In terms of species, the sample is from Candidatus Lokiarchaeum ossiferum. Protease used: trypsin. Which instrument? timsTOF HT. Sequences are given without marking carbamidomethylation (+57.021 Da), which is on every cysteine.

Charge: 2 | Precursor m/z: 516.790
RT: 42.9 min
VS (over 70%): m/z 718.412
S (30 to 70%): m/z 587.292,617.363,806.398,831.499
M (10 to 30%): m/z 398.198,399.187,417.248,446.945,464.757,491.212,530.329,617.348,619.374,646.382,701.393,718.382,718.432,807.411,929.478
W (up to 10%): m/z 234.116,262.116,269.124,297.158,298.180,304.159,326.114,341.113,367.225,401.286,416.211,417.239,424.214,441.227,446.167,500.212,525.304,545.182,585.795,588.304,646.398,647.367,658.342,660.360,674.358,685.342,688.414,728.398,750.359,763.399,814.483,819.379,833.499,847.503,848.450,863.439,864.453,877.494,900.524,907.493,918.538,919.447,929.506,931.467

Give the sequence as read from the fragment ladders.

Since the precursor at m/z 516.790 has charge 2+, its neutral mass is 1031.565 Da.

We read the y series from the C-terminus, starting from water plus a proton (19.018):
y2 304.159: +285.141 = a gap (could be E + R, or V + W, in either order)
y3 417.248: +113.089 = L/I
y4 530.329: +113.081 = L/I
y5 617.363: +87.034 = S
y6 718.412: +101.049 = T
y7 831.499: +113.087 = L/I
y8 918.538: +87.039 = S
From the end of the y ladder to the whole peptide (MH+): 114.03 = N

Combined: NSLTSLL<285.141>. These steps give only the mass of each gap. Each L may be isoleucine.

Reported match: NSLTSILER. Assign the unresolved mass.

285.141: ER, 285.144 by calculation
Calculated mass 1031.561 Da; observed 1031.565 Da.

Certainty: very high
Peak annotations: y2 at 304.159 | y3 at 417.248 | y4 at 530.329 | y5 at 617.363 | y6 at 718.412 | y7 at 831.499 | y8 at 918.538 | b4 at 416.211 | y6-NH3 at 701.393 | y7-NH3 at 814.483 | y8-H2O at 900.524 | b3-H2O at 297.158 | b4-H2O at 398.198 | b4-NH3 at 399.187